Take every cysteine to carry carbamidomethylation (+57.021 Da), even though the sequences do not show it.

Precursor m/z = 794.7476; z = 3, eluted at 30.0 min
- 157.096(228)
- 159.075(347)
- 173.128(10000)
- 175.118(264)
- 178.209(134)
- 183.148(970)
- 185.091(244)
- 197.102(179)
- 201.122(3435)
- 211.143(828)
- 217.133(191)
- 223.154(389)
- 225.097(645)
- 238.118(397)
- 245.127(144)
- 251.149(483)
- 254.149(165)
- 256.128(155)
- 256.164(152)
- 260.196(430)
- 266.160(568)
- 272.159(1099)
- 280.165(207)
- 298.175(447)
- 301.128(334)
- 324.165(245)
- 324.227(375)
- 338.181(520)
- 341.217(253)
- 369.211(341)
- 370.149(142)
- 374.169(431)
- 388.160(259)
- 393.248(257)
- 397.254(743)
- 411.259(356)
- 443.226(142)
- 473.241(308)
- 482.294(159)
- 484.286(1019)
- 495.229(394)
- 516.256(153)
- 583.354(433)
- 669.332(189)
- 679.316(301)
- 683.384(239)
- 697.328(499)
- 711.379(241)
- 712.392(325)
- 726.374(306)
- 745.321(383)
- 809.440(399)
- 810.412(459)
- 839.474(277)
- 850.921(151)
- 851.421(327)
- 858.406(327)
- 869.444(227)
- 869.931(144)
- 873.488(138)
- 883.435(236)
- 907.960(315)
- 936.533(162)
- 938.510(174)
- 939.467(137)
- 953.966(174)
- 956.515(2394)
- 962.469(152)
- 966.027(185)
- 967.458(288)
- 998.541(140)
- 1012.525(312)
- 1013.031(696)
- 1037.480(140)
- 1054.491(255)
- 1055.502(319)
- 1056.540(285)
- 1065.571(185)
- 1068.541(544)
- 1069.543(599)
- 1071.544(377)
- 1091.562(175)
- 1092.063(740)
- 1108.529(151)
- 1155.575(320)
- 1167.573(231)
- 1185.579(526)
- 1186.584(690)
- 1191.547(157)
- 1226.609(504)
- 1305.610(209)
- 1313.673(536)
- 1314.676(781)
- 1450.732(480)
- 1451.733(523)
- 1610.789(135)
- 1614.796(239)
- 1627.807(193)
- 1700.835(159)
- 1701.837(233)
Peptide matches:
- TVASPLLSYHKNDPFEVSHIK (confident, 99%)
Modified residues: none
Formula: C109H168N28O32
Explained intensity: 76%
Cleavages seen: 14 of 20
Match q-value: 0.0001
Protein's organism: Flavobacterium johnsoniae
Precursor neutral mass: 2381.221 Da
Order not shown by the fragments: T1-V2, P5-L7, S8-Y9, P14-F15, I20-K21
Ions assigned:
157.096: internal SP-CO
159.075: internal AS
173.128: a2
183.148: internal PL-CO
185.091: internal SP
197.102: internal SH-CO
201.122: b2
211.143: internal PL
217.133: internal PF-CO
223.154: internal HI-CO
225.097: internal SH
238.118: internal ASP-H2O
245.127: internal PF
251.149: internal HI
254.149: b3-H2O
256.128: internal ASP
260.196: y2
266.160: internal HK
272.159: b3
280.165: internal SPL-H2O
298.175: internal SPL
301.128: internal YH
324.165: internal VSH
324.227: internal PLL
338.181: internal SHI
369.211: internal ASPL
370.149: internal SYH-H2O
374.169: internal PFE
388.160: internal SYH
397.254: y3
411.259: internal SPLL
473.241: internal PFEV
484.286: y4
495.229: internal HKND
516.256: internal SYHK
583.354: y5
697.328: internal PFEVSH
711.379: internal PLLSYH
712.392: y6
850.921: y14++
938.510: y8-H2O
956.515: y8
1012.525: y17++
1013.031: y17++ 13C
1071.544: y9
1091.562: y19++
1167.573: y10-H2O
1185.579: y10
1186.584: y10 13C
1313.673: y11
1314.676: y11 13C
1450.732: y12
1451.733: y12 13C
1700.835: y14
1701.837: y14 13C

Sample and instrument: Sample: Flavobacterium johnsoniae UW101. Conditions of this sample: strain: UW101; material: soluble fraction; extract: SDS-PAGE gel bands, trypsin digest. Peptides were generated by digestion with trypsin. Acquisition instrument: Orbitrap Fusion Lumos.